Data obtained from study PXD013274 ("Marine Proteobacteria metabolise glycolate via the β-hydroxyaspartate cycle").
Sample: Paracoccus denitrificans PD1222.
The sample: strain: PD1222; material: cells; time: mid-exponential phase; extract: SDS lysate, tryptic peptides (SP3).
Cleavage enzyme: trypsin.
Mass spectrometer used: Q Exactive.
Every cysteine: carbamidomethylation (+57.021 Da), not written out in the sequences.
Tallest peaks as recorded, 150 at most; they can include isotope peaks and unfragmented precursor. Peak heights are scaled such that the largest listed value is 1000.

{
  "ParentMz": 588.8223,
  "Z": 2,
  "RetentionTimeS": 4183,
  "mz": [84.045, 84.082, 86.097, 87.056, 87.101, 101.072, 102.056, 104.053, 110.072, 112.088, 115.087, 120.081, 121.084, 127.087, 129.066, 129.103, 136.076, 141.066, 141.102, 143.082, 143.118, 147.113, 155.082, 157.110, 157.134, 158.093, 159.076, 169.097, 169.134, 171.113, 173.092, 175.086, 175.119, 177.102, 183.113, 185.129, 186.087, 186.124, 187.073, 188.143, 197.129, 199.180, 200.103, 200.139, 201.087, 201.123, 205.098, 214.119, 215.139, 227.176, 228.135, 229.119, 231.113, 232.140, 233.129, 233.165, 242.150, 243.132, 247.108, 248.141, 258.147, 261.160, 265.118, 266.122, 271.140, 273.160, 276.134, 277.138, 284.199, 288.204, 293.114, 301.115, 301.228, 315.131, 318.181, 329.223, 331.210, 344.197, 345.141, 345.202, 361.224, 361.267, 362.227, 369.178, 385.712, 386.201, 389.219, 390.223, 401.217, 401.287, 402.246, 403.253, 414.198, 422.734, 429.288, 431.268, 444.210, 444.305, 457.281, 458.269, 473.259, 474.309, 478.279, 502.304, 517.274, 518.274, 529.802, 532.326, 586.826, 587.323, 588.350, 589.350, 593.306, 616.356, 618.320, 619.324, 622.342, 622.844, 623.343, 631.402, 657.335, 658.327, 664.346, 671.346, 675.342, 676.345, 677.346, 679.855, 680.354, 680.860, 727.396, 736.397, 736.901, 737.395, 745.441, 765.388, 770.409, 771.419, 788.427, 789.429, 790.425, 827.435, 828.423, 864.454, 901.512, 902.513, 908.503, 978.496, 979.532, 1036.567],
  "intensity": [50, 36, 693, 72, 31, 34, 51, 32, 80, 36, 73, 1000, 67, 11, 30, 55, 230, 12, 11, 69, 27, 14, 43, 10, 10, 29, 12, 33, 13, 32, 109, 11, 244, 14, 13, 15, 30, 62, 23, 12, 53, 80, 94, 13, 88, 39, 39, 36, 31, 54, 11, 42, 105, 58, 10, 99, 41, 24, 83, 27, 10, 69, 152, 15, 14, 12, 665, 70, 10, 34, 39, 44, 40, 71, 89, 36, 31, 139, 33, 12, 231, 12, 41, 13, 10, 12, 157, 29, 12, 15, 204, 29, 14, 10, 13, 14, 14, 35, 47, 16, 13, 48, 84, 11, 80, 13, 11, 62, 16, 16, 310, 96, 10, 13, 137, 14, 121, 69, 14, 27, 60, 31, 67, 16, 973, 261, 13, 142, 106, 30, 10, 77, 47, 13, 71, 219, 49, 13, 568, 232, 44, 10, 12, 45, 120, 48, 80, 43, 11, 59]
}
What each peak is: 175.12: y(1) +R, 232.14: y(2) +G, 331.21: y(3) +V, 402.25: y(4) +A, 517.27: y(5) +D, 618.32: y(6) +T, 675.34: y(7) +G, 788.43: y(8) +L, 901.51: y(9) +L, 129.07: b(2) +AG, 276.13: b(3) +F, 389.22: b(4) +L, 502.30: b(5) +L, 157.11: y(1)-H2O, 158.09: y(1)-NH3, 657.34: y(7)-H2O, 770.41: y(8)-H2O, 385.71: y(8)-H2O^2, 386.20: y(8)-NH3^2, 828.42: b(9)-H2O, 101.07: a(2), 248.14: a(3), 361.22: a(4), 474.31: a(5), 141.07: int. GT-H2O, 143.12: int. LG-CO, 159.08: int. GT, 171.11: int. LG, 177.10: int. GF-CO, 187.07: int. DA, 199.18: int. LL-CO, 205.10: int. GF, 227.18: int. LL, 228.14: int. AVG, 233.17: int. FL-CO, 261.16: int. FL, 284.20: int. LLG, 318.18: int. GFL, 345.14: int. GTDA, 431.27: int. GFLL, 86.10: Imm-L/I, 112.09: Imm-R-NH3, 120.08: Imm-F, 87.10: Imm-L/I+i, 121.08: Imm-F+i, 277.14: b(3)+i, 362.23: a(4)+i, 390.22: b(4)+i, 403.25: y(4)+i, 518.27: y(5)+i, 619.32: y(6)+i, 676.35: y(7)+i, 677.35: y(7)+2i, 771.42: y(8)-H2O+i, 789.43: y(8)+i, 790.43: y(8)+2i, 902.51: y(9)+i
Assignment: AGFLLGTDAVGR
ID confidence: 99%
Runners-up: nothing close
Mods: none; Chemical formula: C52H85N15O16; Bonds covered: 10 of 11; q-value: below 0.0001; Protein: Binding-protein-dependent transport systems inner membrane component (Pden_1669, A1B2M2); Residues the ladder does not order: A1-G2